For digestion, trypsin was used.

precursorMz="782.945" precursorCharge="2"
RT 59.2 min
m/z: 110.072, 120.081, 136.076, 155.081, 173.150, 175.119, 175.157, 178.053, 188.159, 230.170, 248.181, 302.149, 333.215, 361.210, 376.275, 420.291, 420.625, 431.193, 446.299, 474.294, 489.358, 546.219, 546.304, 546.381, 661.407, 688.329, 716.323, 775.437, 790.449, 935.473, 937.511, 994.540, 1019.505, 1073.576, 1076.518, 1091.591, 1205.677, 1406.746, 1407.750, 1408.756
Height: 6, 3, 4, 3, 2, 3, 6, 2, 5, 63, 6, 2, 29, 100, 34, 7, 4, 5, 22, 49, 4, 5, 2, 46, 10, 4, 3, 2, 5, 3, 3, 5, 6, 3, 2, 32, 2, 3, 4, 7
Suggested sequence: (+229.16)-MIPGFEDGIK(+229.16)
P(correct): 99%
Modifications: a TMT 6/10/11-plex tag on the N-terminus and a TMT 6/10/11-plex tag on K10
Backbone bonds with an ion: 9 of 9
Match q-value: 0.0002
Neutral mass: 1563.875 Da
Stretches of unproven order: none
Identified fragments: 120.081 imm F, 155.081 internal PG, 230.170 tag ion, 302.149 internal PGF, 333.215 a1, 361.210 b1, 376.275 y1, 431.193 internal PGFE, 446.299 a2, 474.294 b2, 489.358 y2, 546.219 internal PGFED, 546.304 y8++, 546.381 y3, 661.407 y4, 775.437 b5, 790.449 y5, 937.511 y6, 994.540 y7, 1019.505 b7, 1073.576 y8-H2O, 1076.518 b8, 1091.591 y8